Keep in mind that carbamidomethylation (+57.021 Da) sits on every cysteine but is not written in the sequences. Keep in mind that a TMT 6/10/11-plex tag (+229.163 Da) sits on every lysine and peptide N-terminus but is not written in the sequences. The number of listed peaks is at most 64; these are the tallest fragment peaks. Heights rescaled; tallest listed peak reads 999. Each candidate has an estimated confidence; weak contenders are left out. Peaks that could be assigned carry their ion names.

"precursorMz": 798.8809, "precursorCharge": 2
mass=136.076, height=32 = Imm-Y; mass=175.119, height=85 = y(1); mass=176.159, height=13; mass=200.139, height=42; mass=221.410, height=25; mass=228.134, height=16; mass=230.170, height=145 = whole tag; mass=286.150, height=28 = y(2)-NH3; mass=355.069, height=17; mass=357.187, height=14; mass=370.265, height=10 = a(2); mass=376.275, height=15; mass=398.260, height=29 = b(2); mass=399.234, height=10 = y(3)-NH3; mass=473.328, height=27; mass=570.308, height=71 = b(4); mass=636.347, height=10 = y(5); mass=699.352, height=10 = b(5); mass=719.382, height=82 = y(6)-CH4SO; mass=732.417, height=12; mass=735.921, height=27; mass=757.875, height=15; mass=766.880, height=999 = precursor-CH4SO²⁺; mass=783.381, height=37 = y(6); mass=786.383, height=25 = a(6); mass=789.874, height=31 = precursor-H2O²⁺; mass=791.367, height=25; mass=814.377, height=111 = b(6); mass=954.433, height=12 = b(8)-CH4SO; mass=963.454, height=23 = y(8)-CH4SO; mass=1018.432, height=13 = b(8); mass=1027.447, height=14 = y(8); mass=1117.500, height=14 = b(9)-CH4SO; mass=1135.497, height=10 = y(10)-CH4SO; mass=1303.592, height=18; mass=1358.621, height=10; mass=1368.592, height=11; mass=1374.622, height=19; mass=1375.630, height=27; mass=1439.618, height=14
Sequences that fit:
1. PAGDEDM(+15.99)GYLQR (prob. 0.99)
PTMs: oxidation on M7; Formula: C64[13C]4H106N17[15N]O24S; Share of listed intensity explained: 84%; Bonds covered: 7 of 11; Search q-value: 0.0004

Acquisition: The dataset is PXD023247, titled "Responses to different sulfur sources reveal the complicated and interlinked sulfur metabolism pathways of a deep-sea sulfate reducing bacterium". Source organism: Oceanidesulfovibrio marinus. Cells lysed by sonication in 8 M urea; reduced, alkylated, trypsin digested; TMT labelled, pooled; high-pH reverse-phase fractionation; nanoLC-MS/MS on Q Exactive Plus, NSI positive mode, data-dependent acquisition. Sample conditions: run type: fraction series; strain: CS1; material: cells. Proteolytic enzyme: trypsin. Spectra were acquired by HCD fragmentation; the instrument was Q Exactive Plus.